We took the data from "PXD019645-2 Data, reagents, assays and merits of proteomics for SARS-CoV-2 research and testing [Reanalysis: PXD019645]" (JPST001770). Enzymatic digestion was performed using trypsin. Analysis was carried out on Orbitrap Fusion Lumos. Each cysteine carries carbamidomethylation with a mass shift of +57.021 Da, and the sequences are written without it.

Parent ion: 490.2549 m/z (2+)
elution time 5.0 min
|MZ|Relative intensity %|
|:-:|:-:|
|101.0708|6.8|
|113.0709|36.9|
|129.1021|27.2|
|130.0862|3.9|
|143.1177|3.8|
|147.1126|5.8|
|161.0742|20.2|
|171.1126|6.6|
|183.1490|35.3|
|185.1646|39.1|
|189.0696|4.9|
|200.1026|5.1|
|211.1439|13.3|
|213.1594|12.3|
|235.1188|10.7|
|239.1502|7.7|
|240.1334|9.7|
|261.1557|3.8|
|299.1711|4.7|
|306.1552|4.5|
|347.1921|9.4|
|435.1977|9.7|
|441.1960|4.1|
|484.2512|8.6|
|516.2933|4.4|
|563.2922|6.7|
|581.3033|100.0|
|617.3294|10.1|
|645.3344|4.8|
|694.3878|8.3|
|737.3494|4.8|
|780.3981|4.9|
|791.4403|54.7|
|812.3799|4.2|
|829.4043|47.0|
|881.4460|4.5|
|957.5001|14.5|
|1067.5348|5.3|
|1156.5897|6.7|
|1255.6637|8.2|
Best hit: GMPLPHAEK
Match confidence: 0.99
Competing matches: none found
Formula: C43H70N12O12S
Precursor error: -0.4 ppm
Matched intensity: 47%
Observed mass: 978.495 Da
Order taken from the database: G1-M2, A7-E8
Ions assigned:
147.1126 y1+ +K
347.1921 y3+ +AE
484.2512 y4+ +H
581.3033 y5+ +P
694.3878 y6+ +L
791.4403 y7+ +P
189.0696 b2+ +GM
129.1021 y1-H2O+
130.0862 y1-NH3+
563.2922 y5-H2O+
161.0742 a2+
306.1552 int PHA
435.1977 int PHAE
516.2933 int PLPHA
645.3344 int PLPHAE